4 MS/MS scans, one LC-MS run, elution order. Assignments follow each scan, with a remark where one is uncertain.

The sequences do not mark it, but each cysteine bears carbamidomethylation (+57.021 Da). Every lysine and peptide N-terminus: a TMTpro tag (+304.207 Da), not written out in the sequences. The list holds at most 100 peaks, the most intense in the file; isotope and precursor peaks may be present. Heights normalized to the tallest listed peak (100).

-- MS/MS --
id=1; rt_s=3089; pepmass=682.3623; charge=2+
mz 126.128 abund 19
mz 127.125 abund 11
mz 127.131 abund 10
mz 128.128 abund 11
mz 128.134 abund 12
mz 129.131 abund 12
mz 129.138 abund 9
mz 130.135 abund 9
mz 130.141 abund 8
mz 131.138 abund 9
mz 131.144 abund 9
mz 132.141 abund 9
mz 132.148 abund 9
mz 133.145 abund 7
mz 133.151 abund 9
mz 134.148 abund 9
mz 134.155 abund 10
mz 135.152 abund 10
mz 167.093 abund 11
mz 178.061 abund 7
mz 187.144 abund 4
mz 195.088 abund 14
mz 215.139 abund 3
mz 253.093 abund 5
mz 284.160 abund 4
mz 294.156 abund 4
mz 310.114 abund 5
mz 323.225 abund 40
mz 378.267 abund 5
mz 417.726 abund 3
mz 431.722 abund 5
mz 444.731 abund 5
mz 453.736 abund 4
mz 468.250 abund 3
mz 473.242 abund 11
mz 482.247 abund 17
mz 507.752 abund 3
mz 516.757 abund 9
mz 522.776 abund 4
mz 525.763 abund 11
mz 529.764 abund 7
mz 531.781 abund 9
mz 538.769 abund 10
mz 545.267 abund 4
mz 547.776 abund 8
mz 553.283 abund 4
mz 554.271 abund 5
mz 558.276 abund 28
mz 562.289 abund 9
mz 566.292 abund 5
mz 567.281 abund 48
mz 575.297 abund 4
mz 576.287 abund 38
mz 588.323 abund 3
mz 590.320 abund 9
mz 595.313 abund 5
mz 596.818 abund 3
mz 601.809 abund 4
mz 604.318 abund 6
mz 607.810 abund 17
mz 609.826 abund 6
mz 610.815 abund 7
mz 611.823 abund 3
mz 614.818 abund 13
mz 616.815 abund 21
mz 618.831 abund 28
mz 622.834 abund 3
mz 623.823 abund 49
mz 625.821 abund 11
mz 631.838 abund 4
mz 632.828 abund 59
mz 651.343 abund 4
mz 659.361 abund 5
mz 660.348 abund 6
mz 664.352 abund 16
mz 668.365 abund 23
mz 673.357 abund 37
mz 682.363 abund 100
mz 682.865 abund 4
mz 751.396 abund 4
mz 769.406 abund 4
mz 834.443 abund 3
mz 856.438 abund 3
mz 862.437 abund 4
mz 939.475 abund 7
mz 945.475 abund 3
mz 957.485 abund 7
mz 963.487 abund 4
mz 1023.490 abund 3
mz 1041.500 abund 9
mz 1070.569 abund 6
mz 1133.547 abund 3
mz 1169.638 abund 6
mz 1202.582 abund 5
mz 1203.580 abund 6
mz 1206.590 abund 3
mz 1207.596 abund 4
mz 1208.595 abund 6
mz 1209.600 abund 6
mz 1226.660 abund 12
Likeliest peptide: unknown

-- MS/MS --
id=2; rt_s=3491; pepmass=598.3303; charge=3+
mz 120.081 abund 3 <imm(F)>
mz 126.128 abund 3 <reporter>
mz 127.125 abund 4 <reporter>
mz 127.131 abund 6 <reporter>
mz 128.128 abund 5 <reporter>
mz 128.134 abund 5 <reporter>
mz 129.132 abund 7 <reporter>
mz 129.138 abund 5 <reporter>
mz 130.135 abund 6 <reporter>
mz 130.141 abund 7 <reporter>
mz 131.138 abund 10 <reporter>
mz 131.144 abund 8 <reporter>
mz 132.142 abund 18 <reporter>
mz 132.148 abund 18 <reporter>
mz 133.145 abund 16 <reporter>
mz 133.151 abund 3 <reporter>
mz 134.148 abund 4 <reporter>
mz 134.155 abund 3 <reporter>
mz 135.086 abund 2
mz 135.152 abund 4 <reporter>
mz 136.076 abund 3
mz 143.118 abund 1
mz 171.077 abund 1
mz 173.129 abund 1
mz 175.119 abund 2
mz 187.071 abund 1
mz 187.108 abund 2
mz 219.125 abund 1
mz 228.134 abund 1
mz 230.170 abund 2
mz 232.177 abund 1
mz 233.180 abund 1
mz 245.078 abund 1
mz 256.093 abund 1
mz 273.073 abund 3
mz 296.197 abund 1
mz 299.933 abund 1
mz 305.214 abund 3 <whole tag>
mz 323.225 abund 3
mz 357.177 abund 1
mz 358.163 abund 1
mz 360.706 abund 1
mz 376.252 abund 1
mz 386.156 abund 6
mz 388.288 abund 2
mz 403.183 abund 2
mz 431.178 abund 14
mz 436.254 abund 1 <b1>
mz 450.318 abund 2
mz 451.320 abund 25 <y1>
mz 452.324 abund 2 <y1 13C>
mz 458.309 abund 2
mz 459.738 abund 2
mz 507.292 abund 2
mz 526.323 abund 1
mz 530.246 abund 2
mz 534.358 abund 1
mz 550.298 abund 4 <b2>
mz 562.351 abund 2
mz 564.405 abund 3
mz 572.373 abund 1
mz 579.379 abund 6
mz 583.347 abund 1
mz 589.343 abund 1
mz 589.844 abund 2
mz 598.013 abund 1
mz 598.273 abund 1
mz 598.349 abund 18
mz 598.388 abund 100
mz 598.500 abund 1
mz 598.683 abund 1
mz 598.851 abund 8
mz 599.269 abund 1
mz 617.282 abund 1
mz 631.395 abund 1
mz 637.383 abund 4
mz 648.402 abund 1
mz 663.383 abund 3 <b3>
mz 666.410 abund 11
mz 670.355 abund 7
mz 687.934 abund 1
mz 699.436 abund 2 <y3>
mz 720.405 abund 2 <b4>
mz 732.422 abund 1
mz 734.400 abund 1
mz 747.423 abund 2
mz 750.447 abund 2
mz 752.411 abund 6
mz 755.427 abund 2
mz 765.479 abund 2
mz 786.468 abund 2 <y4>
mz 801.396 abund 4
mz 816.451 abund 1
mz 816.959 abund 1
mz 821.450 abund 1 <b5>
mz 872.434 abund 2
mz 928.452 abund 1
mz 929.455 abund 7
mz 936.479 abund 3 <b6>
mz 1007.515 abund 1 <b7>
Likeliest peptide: MNLGTDASTFK (firm)
Formula: C66[13C]14H131N15[15N]4O24S | Protein: Ryanodine receptor 3 (Ryr3, A2AGL3) | Residues whose order the peaks leave open: T9-F10

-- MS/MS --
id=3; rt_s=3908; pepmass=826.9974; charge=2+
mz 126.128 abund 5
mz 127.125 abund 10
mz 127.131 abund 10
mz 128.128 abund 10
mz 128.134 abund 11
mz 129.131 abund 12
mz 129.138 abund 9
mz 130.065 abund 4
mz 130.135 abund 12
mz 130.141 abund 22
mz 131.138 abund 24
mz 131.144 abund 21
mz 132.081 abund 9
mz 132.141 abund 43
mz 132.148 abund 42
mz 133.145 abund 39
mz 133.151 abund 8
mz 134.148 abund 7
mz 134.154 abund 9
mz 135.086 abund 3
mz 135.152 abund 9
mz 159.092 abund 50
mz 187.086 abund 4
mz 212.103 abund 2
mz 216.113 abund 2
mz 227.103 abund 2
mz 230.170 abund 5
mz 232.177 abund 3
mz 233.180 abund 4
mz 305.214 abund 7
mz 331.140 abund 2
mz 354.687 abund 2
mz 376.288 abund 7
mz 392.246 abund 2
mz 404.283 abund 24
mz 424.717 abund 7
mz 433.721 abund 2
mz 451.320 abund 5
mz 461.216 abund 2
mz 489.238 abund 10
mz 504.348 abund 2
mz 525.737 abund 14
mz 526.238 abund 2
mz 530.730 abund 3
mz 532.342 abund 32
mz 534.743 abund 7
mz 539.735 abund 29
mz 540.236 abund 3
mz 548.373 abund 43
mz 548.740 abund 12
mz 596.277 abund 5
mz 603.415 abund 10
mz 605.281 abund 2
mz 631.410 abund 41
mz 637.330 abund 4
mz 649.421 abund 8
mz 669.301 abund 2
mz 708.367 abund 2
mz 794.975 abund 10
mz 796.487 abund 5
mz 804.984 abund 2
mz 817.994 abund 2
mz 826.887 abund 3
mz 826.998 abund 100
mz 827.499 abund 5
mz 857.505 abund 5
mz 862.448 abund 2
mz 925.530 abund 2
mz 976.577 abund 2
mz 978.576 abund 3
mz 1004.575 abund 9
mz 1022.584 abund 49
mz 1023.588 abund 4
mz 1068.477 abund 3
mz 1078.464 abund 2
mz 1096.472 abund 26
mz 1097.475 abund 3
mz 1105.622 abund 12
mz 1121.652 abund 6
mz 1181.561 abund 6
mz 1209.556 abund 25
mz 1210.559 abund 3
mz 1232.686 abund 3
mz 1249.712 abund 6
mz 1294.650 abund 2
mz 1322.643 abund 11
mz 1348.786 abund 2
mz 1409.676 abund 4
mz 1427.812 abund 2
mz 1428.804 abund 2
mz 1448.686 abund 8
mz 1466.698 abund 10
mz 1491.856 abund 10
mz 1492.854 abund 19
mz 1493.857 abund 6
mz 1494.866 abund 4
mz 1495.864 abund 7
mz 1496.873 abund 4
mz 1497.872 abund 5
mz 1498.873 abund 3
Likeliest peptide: unidentified

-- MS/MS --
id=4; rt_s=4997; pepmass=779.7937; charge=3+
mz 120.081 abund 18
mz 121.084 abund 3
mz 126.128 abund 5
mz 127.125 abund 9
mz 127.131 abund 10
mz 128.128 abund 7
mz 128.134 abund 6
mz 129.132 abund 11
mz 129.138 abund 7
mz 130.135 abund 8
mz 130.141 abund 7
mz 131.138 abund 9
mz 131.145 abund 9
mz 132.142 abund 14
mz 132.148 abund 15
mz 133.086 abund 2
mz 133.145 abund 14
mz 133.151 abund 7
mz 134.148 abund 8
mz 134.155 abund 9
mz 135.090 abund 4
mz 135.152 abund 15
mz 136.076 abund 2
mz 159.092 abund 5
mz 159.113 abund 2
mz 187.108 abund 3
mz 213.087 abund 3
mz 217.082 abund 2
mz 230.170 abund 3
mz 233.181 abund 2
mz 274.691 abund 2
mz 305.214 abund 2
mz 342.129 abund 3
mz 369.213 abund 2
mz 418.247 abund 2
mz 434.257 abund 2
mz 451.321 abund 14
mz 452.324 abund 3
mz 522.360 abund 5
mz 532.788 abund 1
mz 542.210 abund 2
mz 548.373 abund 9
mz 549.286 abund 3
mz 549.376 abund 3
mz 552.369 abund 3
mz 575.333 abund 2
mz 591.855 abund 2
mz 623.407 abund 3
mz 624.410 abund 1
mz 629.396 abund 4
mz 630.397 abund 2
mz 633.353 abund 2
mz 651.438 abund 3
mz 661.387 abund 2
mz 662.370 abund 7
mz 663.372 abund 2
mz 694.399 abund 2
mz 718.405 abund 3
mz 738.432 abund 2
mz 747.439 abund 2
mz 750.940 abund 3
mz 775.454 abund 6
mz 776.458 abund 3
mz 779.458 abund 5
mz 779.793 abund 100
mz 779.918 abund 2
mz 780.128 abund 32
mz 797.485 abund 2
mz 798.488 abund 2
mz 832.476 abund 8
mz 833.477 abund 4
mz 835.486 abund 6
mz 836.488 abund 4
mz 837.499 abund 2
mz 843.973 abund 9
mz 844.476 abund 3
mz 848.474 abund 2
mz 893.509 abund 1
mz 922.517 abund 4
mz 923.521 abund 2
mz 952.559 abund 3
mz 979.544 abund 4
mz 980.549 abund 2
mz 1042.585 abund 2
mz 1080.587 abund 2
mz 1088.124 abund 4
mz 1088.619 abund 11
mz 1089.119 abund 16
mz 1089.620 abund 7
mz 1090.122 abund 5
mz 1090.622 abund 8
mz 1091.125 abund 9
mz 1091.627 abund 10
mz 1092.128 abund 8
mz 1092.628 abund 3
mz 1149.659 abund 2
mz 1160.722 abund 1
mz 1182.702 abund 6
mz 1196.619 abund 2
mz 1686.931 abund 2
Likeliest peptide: unidentified

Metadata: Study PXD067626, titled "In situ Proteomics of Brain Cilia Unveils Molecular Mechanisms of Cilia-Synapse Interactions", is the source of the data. Sample organism: Mus musculus. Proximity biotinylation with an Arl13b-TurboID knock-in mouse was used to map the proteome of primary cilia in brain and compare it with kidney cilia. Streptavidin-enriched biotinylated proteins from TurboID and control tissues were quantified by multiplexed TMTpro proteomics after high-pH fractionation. Sample details: extract: streptavidin-enriched biotinylated proteins; fraction: fraction 8. Enzyme used for proteolysis: trypsin. Fragmentation technique: HCD.